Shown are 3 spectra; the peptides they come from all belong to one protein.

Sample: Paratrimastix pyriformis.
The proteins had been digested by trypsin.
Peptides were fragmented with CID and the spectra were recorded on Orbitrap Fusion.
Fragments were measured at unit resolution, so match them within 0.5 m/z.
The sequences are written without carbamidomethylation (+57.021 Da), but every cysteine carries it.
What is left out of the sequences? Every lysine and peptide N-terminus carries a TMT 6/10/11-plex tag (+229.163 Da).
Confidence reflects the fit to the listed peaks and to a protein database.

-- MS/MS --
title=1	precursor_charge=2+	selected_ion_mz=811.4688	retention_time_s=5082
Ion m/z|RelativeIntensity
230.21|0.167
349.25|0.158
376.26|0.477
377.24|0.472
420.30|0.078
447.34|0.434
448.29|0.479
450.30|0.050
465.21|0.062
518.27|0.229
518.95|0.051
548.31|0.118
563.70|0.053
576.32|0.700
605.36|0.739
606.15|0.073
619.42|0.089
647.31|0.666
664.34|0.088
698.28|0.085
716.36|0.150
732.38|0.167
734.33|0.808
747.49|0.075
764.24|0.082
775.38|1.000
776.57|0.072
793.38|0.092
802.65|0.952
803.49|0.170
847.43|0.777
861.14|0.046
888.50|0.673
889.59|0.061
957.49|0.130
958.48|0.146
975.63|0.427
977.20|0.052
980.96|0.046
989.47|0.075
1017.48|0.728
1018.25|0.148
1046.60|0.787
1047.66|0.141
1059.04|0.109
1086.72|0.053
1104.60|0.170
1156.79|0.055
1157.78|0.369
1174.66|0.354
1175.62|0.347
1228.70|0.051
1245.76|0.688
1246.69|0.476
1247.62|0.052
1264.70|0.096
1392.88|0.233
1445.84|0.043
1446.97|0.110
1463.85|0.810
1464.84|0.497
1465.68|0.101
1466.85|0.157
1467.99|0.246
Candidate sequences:
1. FAQAQIESAAK, very high
Peak labels:
a1+ 349.25
y1+ 376.26
a2+ 420.30
y2+ 447.34
b2+ 448.29
y3+ 518.27
a3+ 548.31
b3+ 576.32
y4+ 605.36
a4+ 619.42
b4+ 647.31
y5-H2O+ 716.36
y5+ 734.33
a5+ 747.49
b5+ 775.38
b5+ iso1 776.57
p-H2O++ 802.65
y6+ 847.43
b6+ 888.50
b6+ iso1 889.59
y7-H2O+ 957.49
y7-NH3+ 958.48
y7+ 975.63
a7+ 989.47
b7+ 1017.48
y8+ 1046.60
y8+ iso1 1047.66
b8-H2O+ 1086.72
b8+ 1104.60
y9-H2O+ 1156.79
y9+ 1174.66
y10+ 1245.76

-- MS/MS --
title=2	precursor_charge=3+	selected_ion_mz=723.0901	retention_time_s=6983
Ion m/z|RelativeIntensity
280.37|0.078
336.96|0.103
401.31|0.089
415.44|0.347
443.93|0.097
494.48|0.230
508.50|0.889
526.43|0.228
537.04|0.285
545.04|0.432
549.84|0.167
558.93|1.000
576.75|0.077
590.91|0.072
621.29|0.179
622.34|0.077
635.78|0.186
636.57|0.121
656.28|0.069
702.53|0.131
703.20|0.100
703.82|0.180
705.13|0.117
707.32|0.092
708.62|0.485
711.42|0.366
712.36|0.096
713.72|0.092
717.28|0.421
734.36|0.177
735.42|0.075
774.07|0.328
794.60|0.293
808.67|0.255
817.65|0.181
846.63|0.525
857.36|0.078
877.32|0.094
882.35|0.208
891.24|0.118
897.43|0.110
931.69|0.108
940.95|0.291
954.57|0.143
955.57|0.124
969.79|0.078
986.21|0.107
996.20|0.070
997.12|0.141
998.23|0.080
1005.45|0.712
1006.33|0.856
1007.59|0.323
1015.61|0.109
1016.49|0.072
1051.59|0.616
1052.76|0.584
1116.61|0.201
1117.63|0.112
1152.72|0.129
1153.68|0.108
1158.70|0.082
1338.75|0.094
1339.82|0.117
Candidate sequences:
1. KLEGETPGYLSFVLR, very high
Peak labels:
b3++ 415.44
b4++ 443.93
b5++ 508.50
y9++ 526.43
b6++ 558.93
y10++ 576.75
y5+ 621.29
y5+ iso1 622.34
b8++ 635.78
b9-H2O++ 708.62
y6+ or y13++ 734.36
b10++ 774.07
b11-H2O++ 808.67
b11++ 817.65
b12++ 891.24
y7+ 897.43
b13-H2O++ 931.69
b13++ 940.95
y8+ 954.57
b14++ 997.12
b5+ 1015.61
b5+ iso1 1016.49
y9+ 1051.59
b6+ 1116.61
b6+ iso1 1117.63
y10+ 1152.72
y10+ iso1 1153.68
y12+ 1338.75

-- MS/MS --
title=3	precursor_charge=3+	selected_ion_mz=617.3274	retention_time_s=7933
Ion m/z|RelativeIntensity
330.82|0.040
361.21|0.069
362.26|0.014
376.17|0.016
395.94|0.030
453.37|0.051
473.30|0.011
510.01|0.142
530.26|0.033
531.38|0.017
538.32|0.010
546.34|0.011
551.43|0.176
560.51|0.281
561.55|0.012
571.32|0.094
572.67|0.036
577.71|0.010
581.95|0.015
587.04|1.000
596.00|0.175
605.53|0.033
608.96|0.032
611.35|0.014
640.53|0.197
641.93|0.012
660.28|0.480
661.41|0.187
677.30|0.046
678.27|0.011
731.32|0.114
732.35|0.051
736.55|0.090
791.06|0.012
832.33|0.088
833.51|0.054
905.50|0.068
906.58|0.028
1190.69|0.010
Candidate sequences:
1. TAGAFLDLTAPSDWR, very high
Peak labels:
y5++ 330.82
y2+ 361.21
y2+ iso1 362.26
b7++ 453.37
b8++ 510.01
b4+ 530.26
b9-H2O++ 551.43
b9++ 560.51
b10-H2O++ or y10++ 587.04
b10++ 596.00
y5+ 660.28
y5+ iso1 661.41
b5+ 677.30
b5+ iso1 678.27
y6+ 731.32
y6+ iso1 732.35
b13-H2O++ 736.55
y7+ 832.33
y7+ iso1 833.51
b7+ 905.50
b7+ iso1 906.58
b10+ 1190.69

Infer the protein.
F-box domain-containing protein (PAPYR_180, A0ABQ8UV29).